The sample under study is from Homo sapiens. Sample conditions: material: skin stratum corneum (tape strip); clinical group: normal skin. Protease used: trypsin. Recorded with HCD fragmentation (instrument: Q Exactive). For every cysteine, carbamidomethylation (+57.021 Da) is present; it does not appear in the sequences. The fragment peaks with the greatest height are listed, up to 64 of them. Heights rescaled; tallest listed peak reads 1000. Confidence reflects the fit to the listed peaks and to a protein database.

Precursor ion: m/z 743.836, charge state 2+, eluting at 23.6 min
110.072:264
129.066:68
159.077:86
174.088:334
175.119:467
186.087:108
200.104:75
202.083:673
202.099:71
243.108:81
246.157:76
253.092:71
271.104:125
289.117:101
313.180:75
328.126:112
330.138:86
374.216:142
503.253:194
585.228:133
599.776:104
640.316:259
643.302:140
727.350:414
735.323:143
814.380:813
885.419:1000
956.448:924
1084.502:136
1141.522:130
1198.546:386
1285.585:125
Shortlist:
  NSSGGQAASSHEQAR (prob. 99%)
Formula: C56H91N23O25 | Theoretical neutral mass: 1485.6556 Da | Cleavage: one end was not made by the enzyme | Stretches of unproven order: N1-S2
Fragment annotation:
* 885.419 = y8
* 956.448 = y9
* 814.380 = y7
* 202.083 = b2
* 175.119 = y1
* 727.350 = y6
* 1198.546 = y12
* 174.088 = a2
* 110.072 = imm H
* 640.316 = y5
* 503.253 = y4
* 735.323 = precursor-NH3 2+
* 374.216 = y3
* 643.302 = y13 2+
* 1084.502 = y10
* 585.228 = b7-NH3
* 1141.522 = y11
* 1285.585 = y13
* 271.104 = b3-H2O
* 328.126 = b4-H2O
* 186.087 = int. GQ
* 599.776 = y12 2+
* 289.117 = b3
* 330.138 = int. SGGQ
* 159.077 = int. AS
* 243.108 = int. GGQ
* 246.157 = y2
* 200.104 = int. QA